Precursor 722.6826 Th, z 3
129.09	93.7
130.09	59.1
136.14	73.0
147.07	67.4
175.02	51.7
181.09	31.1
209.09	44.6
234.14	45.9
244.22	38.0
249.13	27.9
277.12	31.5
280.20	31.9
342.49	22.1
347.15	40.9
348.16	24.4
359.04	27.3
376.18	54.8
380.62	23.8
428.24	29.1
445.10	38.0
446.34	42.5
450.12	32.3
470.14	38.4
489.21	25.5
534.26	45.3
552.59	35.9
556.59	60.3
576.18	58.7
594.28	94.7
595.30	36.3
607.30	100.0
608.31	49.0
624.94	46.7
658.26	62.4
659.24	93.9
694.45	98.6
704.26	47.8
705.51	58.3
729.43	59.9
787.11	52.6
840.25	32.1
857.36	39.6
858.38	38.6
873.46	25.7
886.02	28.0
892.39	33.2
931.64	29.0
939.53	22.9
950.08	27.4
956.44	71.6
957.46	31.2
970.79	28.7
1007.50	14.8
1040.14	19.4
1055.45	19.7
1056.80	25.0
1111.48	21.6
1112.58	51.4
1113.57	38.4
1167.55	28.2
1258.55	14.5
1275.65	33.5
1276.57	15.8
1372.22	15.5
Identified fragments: y(1) (175.02), y(4) (470.14), y(7) (729.43), y(8) (857.36), y(9) (956.44), y(10) (1055.45), y(11) (1112.58), y(12) (1275.65), y(15)^2 (787.11), b(2) (209.09), b(3) (280.20), b(6) (594.28), b(9)^2 (446.34), b(11) (1111.48), y(12)-NH3 (1258.55), b(9)-H2O (873.46), a(2) (181.09), b(11)^2 or y(11)^2 (556.59), immonium Y (136.14), b(6) iso1 (595.30), y(9) iso1 (957.46), y(11) iso1 (1113.57), y(12) iso1 (1276.57)
Leading candidate: AHAAQDPSIYGVVQSGDHTGR - 0.99
PTMs: none; Chemical formula: C91H140N30O32; Bond coverage: 11 of 20; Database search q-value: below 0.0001; From protein: (E3-independent) E2 ubiquitin-conjugating enzyme (ube2o.S, A0A1L8EMX4); Measured neutral mass: 2165.026 Da

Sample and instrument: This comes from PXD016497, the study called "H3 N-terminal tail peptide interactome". Taxonomy: Xenopus laevis. Sample conditions: material: egg extract; extract: biotinylated H3.3 N-terminal tail peptide pull-down, streptavidin beads. The peptides result from digestion with trypsin. How were the spectra acquired? On Orbitrap Fusion, using HCD. MS2 resolution: low (0.5 m/z tolerance).